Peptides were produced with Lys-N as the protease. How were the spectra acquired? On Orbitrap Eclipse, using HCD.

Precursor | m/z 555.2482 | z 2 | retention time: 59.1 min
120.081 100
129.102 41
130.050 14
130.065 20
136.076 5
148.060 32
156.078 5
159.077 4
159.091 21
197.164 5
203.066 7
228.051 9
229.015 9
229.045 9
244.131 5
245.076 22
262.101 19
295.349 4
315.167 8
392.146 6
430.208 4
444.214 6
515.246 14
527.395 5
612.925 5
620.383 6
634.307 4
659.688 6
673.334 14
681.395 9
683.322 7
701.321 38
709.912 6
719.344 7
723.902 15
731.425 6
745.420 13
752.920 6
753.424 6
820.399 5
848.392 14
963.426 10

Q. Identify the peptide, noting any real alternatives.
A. KDAEAWFNE, probability 0.99

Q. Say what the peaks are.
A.
Imm-F: 120.081
b6+: 701.321
y1+: 148.060
y2-NH3+: 245.076
Imm-W: 159.091
y2+: 262.101
b5+: 515.246
b7+: 848.392
y1-H2O+: 130.050
a6+: 673.334
b3+: 315.167
b6-H2O+: 683.322
b4+: 444.214
y3-NH3+: 392.146
a7+: 820.399
b2+: 244.131

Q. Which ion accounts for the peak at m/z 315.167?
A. At m/z 315.167: b3+, corresponding to the first 3 residues (KDA), charge 1+.

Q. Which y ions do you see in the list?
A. y1 and y2.

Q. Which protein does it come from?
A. Keratin, type I cytoskeletal 26 (KRT26, Q7Z3Y9), residues 272 to 280 (shared; other genes: 2).